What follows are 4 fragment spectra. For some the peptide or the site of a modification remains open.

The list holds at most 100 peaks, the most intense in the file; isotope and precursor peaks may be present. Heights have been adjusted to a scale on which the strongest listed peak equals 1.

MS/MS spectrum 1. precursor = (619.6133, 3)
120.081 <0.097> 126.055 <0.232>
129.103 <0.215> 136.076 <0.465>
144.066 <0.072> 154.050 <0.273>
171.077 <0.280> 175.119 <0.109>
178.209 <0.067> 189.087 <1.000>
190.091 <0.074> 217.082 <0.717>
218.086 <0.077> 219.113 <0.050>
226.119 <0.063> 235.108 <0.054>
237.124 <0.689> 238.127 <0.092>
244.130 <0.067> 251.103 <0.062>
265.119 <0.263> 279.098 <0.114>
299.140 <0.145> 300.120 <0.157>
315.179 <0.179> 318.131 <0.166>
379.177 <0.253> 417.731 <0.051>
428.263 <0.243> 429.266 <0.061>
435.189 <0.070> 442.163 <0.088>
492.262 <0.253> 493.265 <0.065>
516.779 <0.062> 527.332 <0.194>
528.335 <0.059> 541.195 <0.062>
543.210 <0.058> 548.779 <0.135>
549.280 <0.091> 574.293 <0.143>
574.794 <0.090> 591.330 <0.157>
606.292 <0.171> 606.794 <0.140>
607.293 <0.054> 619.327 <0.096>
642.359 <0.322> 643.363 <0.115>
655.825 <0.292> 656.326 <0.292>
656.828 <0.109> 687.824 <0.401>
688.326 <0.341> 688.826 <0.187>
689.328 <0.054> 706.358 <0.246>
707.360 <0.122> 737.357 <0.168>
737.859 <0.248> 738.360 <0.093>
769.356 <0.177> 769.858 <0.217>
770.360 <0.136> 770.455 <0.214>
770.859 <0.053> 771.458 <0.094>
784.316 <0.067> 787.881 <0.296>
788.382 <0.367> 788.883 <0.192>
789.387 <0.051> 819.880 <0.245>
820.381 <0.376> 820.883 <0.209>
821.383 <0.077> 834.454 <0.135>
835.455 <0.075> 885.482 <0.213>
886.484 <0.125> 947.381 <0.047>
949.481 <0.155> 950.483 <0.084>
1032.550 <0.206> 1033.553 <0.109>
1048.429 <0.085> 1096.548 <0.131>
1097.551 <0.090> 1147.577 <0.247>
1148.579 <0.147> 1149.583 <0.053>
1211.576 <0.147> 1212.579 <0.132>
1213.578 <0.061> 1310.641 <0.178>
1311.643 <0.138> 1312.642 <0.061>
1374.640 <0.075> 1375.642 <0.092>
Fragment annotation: 175.119 (y1) | 379.177 (y3) | 492.262 (y4) | 591.330 (y5) | 706.358 (y6) | 834.454 (y7) | 417.731 (y7++) | 949.481 (y8) | 1096.548 (y9) | 548.779 (y9++) | 1211.576 (y10) | 606.292 (y10++) | 1374.640 (y11) | 687.824 (y11++) | 769.356 (y12++) | 819.880 (y13++) | 217.082 (b2) | 318.131 (b3) | 315.179 (y3-CH4SO) | 428.263 (y4-CH4SO) | 527.332 (y5-CH4SO) | 642.359 (y6-CH4SO) | 770.455 (y7-CH4SO) | 885.482 (y8-CH4SO) | 1032.550 (y9-CH4SO) | 516.779 (y9-CH4SO++) | 1147.577 (y10-CH4SO) | 574.293 (y10-CH4SO++) | 1310.641 (y11-CH4SO) | 655.825 (y11-CH4SO++) | 737.357 (y12-CH4SO++) | 787.881 (y13-CH4SO++) | 300.120 (b3-H2O) | 189.087 (a2) | 237.124 (int TY-CO) | 244.130 (int DK) | 251.103 (int YD-CO) | 265.119 (int TY) | 279.098 (int YD) | 442.163 (int YYD) | 541.195 (int YDFD) | 543.210 (int TYYD) | 120.081 (imm(F)) | 136.076 (imm(Y)) | 190.091 (a2 isotope) | 218.086 (b2 isotope) | 238.127 (int TY-CO isotope) | 429.266 (y4-CH4SO isotope) | 493.265 (y4 isotope) | 528.335 (y5-CH4SO isotope) | 549.280 (y9++ isotope) | 574.794 (y10-CH4SO++ isotope) | 606.794 (y10++ isotope) | 607.293 (y10++ 2nd isotope) | 643.363 (y6-CH4SO isotope) | 656.326 (y11-CH4SO++ isotope) | 656.828 (y11-CH4SO++ 2nd isotope) | 688.326 (y11++ isotope) | 688.826 (y11++ 2nd isotope) | 689.328 (y11++ 3rd isotope) | 707.360 (y6 isotope) | 737.859 (y12-CH4SO++ isotope) | 738.360 (y12-CH4SO++ 2nd isotope) | 769.858 (y12++ isotope) | 770.360 (y12++ 2nd isotope) | 770.859 (y12++ 3rd isotope) | 771.458 (y7-CH4SO isotope) | 788.382 (y13-CH4SO++ isotope) | 788.883 (y13-CH4SO++ 2nd isotope) | 789.387 (y13-CH4SO++ 3rd isotope) | 820.381 (y13++ isotope) | 820.883 (y13++ 2nd isotope) | 821.383 (y13++ 3rd isotope) | 835.455 (y7 isotope) | 886.484 (y8-CH4SO isotope) | 950.483 (y8 isotope) | 1033.553 (y9-CH4SO isotope) | 1097.551 (y9 isotope) | 1148.579 (y10-CH4SO isotope) | 1149.583 (y10-CH4SO 2nd isotope) | 1212.579 (y10 isotope) | 1213.578 (y10 2nd isotope) | 1311.643 (y11-CH4SO isotope) | 1312.642 (y11-CH4SO 2nd isotope) | 1375.642 (y11 isotope)
Candidate peptides:
  SETYYDFDKDVIGM[Oxidation]R selected as M+2 [0.99]

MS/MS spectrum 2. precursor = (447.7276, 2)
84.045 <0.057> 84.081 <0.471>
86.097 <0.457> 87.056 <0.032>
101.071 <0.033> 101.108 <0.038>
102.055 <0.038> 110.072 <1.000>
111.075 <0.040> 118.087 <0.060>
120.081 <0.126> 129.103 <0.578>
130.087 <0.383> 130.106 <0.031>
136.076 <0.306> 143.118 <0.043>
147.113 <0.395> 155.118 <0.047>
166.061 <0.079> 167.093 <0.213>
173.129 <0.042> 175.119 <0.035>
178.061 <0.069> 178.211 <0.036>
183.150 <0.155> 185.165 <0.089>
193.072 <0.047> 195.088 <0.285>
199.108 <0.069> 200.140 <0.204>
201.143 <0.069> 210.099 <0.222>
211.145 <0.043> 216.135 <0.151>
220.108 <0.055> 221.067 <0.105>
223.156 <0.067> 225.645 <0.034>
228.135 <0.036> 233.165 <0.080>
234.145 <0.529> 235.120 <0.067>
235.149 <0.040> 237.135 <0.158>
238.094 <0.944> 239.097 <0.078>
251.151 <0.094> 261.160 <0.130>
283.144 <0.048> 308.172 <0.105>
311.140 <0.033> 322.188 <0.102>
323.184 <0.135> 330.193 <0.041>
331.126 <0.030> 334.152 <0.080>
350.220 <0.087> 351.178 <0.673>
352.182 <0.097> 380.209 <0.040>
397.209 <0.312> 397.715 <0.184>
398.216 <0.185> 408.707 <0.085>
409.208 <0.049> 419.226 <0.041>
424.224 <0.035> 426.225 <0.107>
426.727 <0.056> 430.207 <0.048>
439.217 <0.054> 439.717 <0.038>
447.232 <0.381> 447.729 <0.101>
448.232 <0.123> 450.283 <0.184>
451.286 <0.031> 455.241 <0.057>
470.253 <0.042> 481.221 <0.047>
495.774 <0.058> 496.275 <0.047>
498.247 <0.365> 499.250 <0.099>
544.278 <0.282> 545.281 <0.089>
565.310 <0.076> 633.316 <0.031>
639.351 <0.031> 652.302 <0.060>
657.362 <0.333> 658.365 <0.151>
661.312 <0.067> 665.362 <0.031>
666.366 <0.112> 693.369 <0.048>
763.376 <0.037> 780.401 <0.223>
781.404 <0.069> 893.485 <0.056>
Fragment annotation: 147.113 (y1) | 234.145 (y2) | 397.209 (y3) | 544.278 (y4) | 657.362 (y5) | 129.103 (y1-H2O) | 130.087 (y1-NH3) | 216.135 (y2-H2O) | 639.351 (y5-H2O) | 322.188 (a3) | 447.232 (precursor++) | 398.216 (int HLF) | 424.224 (int LFY) | 84.081 (imm(K-NH3)) | 86.097 (imm(L/I)) | 101.108 (imm(K)) | 110.072 (imm(H)) | 120.081 (imm(F)) | 136.076 (imm(Y)) | 111.075 (imm(H) isotope) | 130.106 (y1-H2O isotope) | 235.149 (y2 isotope) | 447.729 (precursor++ isotope) | 545.281 (y4 isotope) | 658.365 (y5 isotope)
Candidate peptides:
  [Acetyl]-GHLFYSK selected as M+1 [0.90]

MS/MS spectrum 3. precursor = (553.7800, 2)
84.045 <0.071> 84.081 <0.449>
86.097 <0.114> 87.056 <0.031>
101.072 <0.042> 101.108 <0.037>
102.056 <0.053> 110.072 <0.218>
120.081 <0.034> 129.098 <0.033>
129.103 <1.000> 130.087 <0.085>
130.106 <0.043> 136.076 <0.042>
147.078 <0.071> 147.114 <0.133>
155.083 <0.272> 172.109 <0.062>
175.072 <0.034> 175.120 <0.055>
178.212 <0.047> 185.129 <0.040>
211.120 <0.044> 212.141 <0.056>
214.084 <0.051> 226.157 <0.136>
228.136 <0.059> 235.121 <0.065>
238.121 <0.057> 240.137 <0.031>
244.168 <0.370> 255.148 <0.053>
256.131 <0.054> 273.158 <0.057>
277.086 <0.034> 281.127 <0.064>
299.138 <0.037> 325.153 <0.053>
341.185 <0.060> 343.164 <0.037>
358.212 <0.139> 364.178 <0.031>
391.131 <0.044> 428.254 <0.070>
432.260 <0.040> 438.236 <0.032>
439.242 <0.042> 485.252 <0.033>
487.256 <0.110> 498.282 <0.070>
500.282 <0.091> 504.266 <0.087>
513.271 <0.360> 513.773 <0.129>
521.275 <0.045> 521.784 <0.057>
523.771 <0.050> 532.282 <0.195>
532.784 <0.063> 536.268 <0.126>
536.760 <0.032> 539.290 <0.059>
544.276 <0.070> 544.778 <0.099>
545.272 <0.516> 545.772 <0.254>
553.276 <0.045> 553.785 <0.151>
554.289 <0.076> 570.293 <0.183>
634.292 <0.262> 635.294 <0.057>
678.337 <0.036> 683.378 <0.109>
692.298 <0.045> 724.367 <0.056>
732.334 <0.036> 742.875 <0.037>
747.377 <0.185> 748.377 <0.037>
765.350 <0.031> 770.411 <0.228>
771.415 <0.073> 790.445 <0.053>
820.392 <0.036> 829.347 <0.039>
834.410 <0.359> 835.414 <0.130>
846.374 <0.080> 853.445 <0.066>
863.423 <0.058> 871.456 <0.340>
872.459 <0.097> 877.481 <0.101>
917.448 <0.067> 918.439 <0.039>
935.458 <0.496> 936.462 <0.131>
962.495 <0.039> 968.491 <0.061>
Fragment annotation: nothing assigned
Candidate peptides: none found

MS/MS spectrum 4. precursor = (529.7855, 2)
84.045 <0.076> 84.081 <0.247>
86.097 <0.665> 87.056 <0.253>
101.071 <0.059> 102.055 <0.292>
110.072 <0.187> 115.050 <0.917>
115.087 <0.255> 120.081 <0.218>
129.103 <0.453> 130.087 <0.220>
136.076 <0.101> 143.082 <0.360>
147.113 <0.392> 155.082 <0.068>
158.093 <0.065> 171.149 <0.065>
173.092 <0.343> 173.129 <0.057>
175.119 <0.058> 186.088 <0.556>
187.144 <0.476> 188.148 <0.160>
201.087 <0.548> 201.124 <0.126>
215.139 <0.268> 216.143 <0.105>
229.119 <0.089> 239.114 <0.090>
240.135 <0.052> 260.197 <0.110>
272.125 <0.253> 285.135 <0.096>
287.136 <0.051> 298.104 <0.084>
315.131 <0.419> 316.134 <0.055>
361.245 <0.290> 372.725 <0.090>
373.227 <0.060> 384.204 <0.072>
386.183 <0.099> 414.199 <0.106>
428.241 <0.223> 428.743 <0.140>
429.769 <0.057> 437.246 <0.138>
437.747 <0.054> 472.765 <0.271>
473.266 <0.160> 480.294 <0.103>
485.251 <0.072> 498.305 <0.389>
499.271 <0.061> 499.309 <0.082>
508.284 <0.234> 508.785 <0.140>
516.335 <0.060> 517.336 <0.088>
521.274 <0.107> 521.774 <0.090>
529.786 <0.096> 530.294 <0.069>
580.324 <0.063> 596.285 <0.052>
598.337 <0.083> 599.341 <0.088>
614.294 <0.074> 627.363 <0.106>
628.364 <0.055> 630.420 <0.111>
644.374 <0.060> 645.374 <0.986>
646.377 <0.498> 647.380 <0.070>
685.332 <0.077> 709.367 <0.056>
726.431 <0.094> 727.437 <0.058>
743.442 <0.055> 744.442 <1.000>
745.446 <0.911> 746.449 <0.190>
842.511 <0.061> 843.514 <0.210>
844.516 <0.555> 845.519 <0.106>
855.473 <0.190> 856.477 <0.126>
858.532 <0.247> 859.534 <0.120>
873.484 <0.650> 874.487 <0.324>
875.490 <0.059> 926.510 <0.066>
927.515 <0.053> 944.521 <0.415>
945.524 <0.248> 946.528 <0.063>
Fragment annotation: 147.113 (y1) | 260.197 (y2) | 361.245 (y3) | 498.305 (y4) | 645.374 (y5) | 744.442 (y6) | 372.725 (y6++) | 873.484 (y7) | 437.246 (y7++) | 944.521 (y8) | 472.765 (y8++) | 129.103 (y1-H2O) | 130.087 (y1-NH3) | 480.294 (y4-H2O) | 627.363 (y5-H2O) | 726.431 (y6-H2O) | 855.473 (y7-H2O) | 428.241 (y7-H2O++) | 926.510 (y8-H2O) | 384.204 (int VFH) | 386.183 (int FHT) | 485.251 (int VFHT) | 499.271 (int FHTL) | 84.045 (imm(E-H2O)) | 84.081 (imm(K-NH3)) | 86.097 (imm(L/I)) | 102.055 (imm(E)) | 110.072 (imm(H)) | 120.081 (imm(F)) | 373.227 (y6++ isotope) | 428.743 (y7-H2O++ isotope) | 437.747 (y7++ isotope) | 473.266 (y8++ isotope) | 499.309 (y4 isotope) | 628.364 (y5-H2O isotope) | 646.377 (y5 isotope) | 647.380 (y5 2nd isotope) | 727.437 (y6-H2O isotope) | 745.446 (y6 isotope) | 746.449 (y6 2nd isotope) | 856.477 (y7-H2O isotope) | 874.487 (y7 isotope) | 875.490 (y7 2nd isotope) | 927.515 (y8-H2O isotope) | 945.524 (y8 isotope) | 946.528 (y8 2nd isotope)
Candidate peptides:
  [Acetyl]-AAEVFHTLK selected as M+1 [0.90]

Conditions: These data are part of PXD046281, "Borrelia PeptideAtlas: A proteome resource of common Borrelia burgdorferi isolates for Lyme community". Species: Borreliella burgdorferi.